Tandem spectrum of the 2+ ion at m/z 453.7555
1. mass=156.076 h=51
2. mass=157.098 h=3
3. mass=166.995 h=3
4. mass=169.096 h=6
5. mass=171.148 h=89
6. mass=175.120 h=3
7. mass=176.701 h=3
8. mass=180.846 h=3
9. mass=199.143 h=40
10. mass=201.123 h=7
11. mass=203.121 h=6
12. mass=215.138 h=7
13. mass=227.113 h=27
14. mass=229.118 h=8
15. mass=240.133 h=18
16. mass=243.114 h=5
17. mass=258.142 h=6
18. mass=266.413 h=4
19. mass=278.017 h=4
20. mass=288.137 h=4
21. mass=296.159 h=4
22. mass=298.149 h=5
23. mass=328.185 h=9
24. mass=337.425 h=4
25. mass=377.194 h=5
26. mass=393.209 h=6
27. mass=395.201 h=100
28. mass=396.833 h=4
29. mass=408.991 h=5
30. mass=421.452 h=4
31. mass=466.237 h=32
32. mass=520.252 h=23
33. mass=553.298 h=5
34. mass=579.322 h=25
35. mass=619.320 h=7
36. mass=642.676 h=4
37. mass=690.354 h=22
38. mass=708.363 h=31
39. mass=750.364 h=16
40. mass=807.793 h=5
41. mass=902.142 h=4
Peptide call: VVEIAPAAH (confident)
Modified residues: none | Monoisotopic mass: 905.4971 Da | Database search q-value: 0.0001 | Protein's organism: Homo sapiens | Termini: one end was not made by the enzyme
Identified fragments:
- 395.201: y4+
- 171.148: a2+
- 156.076: y1+
- 199.143: b2+
- 466.237: y5+
- 708.363: y7+
- 227.113: y2+
- 579.322: y6+
- 690.354: y7-H2O+
- 240.133: APA internal
- 328.185: b3+
- 229.118: VE internal
- 201.123: VE-CO internal
- 169.096: AP internal
- 298.149: y3+

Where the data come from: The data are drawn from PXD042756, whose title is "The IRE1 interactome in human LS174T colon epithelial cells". The sample was sourced from Homo sapiens. Protease: trypsin. Tandem mass spectra were obtained on Q Exactive. The peak lists were processed by MaxQuant, which moves fragments of known charge to their 1+ m/z.